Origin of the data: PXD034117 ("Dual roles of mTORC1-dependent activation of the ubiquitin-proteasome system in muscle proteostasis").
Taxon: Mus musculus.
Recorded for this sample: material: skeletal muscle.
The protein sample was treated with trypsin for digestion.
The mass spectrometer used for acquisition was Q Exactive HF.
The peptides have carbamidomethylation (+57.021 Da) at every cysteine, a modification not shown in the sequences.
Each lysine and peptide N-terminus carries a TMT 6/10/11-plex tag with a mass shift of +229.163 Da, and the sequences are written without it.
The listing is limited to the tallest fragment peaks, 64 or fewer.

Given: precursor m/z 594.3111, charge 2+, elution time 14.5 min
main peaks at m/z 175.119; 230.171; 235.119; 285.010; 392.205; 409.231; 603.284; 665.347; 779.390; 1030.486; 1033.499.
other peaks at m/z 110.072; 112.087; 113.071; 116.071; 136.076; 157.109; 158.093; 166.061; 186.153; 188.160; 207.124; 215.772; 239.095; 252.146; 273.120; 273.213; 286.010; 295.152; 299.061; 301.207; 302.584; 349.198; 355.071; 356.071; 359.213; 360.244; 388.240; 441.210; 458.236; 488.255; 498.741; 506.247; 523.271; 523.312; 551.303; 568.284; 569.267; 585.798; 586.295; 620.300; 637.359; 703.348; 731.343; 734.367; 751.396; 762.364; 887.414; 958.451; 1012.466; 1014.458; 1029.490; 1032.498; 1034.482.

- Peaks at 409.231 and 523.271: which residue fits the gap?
  The gap comes to 114.040. The residue that fits is asparagine (N), residue mass 114.043.

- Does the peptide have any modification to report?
  Nope.

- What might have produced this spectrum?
  ASYNNPHR
Estimated confidence: very high

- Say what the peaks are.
  110.072: imm. H | 112.087: imm. R-NH3 | 136.076: imm. Y | 157.109: y1-H2O | 158.093: y1-NH3 | 175.119: y1 | 207.124: int PH-CO | 230.171: tag ion | 235.119: int PH | 273.213: a1 | 295.152: y2-NH3 | 301.207: b1 | 360.244: a2 | 388.240: b2 | 392.205: y3-NH3 | 409.231: y3 | 498.741: b7-NH3^2 | 506.247: y4-NH3 | 523.271: y4 | 523.312: a3 | 551.303: b3 | 585.798: precursor-NH3^2 | 665.347: b4 | 751.396: a5 | 762.364: b5-NH3 | 779.390: b5 | 887.414: y7
Apparently also in the isolation window: EEDQPADR, charge 2, m/z 594.79; its peaks: 458.236: y4 | 488.255: b2 | 586.295: y5 | 603.284: b3 | 731.343: b4 | 1014.458: b7